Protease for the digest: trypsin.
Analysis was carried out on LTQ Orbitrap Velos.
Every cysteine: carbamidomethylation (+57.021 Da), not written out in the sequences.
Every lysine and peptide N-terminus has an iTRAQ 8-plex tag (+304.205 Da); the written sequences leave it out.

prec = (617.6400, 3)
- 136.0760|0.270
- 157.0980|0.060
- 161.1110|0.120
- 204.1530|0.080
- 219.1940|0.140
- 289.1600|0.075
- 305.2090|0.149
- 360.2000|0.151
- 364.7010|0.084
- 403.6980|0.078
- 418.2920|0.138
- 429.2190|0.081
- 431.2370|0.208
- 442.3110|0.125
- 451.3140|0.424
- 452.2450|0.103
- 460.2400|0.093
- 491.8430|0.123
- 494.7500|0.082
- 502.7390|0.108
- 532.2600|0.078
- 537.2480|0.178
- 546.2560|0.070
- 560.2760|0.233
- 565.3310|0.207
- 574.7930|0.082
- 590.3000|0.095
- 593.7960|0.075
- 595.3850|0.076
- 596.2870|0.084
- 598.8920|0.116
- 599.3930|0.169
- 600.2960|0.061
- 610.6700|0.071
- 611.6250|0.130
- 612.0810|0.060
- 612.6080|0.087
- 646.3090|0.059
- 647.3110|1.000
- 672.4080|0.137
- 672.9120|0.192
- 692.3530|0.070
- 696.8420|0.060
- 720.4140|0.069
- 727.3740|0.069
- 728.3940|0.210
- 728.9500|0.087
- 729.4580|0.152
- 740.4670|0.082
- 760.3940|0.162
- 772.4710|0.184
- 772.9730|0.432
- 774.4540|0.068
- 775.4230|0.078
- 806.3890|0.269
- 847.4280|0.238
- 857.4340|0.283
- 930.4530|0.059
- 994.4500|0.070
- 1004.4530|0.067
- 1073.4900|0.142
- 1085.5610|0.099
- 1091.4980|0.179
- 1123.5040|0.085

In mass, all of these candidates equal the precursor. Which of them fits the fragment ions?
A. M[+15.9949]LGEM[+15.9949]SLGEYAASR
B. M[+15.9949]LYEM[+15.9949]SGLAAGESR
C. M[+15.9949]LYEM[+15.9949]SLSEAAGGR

Option C.

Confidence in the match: very strong
Annotation:
y_7	647.3110
b_4	857.4340
immonium Y	136.0760
y_9	847.4280
y_6	560.2760
b_3	728.3940
y_5	431.2370
b_2	565.3310
b_6	1091.4980
y_8	760.3940
y_4	360.2000
b_6-H2O	1073.4900
precursor-H2O+++	611.6250
b_1	452.2450
y_11	1123.5040
y_3	289.1600
y_10	994.4500